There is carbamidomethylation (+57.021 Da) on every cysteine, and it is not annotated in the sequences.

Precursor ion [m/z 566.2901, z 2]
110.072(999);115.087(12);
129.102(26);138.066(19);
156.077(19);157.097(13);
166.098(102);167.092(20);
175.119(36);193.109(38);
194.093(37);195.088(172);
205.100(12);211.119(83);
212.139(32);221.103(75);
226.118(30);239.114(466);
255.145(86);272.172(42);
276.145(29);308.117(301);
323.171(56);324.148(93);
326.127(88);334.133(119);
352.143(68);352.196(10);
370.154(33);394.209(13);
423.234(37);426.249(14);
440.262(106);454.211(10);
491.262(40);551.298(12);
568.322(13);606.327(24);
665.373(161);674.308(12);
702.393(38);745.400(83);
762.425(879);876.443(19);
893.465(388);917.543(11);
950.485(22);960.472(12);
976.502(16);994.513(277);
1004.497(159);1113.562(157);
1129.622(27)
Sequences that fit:
- HTMPPQPAPR	99%
Share of listed intensity explained: 72%
Peak labels: {"175.119": "y1", "272.172": "y2", "440.262": "y4", "568.322": "y5", "665.373": "y6", "762.425": "y7", "893.465": "y8", "994.513": "y9", "239.114": "b2", "370.154": "b3", "255.145": "y2-NH3", "423.234": "y4-NH3", "551.298": "y5-NH3", "745.400": "y7-NH3", "876.443": "y8-NH3", "976.502": "y9-H2O", "221.103": "b2-H2O", "352.143": "b3-H2O", "674.308": "b6-H2O", "211.119": "a2", "226.118": "internal PQ", "323.171": "internal PPQ", "394.209": "internal PQPA", "454.211": "internal MPPQ", "491.262": "internal PPQPA", "110.072": "imm(H)"}

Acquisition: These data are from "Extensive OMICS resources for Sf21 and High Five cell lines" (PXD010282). The study covers Spodoptera frugiperda and Trichoplusia ni. Conditions of this sample: strain: Sf21; material: cells; extract: tryptic peptides, high pH reversed-phase prefractionated; method: MaxQuant Andromeda peak list, HCD FTMS. The proteins were cleaved with trypsin. The peak lists were processed by MaxQuant, which moves fragments of known charge to their 1+ m/z.